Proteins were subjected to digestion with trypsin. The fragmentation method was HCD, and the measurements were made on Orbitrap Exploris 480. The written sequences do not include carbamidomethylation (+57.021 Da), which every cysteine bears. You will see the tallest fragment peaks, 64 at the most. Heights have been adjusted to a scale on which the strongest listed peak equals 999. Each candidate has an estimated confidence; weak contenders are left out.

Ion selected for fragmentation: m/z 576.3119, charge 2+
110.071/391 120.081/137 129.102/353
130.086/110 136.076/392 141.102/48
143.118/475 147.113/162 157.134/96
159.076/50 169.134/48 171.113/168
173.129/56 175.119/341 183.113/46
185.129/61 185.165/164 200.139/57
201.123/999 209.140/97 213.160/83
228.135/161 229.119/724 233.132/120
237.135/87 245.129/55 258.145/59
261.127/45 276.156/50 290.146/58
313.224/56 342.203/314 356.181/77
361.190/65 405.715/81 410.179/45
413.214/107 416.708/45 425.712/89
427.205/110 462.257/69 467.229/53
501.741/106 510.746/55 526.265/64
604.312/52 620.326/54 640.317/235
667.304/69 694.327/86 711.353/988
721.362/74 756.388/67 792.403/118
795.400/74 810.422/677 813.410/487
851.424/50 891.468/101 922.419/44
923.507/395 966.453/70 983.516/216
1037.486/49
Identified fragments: 175.119 -> y1 | 290.146 -> y2 | 427.205 -> y3 | 640.317 -> y5 | 711.353 -> y6 | 356.181 -> y6^2 | 810.422 -> y7 | 405.715 -> y7^2 | 923.507 -> y8 | 462.257 -> y8^2 | 229.119 -> b2 | 342.203 -> b3 | 410.179 -> y3-NH3 | 694.327 -> y6-NH3 | 201.123 -> a2 | 143.118 -> internal VA-CO | 171.113 -> internal VA | 185.165 -> internal LV-CO | 209.140 -> internal VH-CO | 213.160 -> internal LV | 237.135 -> internal VH | 110.071 -> imm. H
Peptide: DILVANVHDR
P(correct): 99%
Modified residues: none
Formula: C49H82N16O16
Mass error: -0.2 ppm
Backbone bonds with an ion: 7 of 9
Precursor neutral mass: 1150.609 Da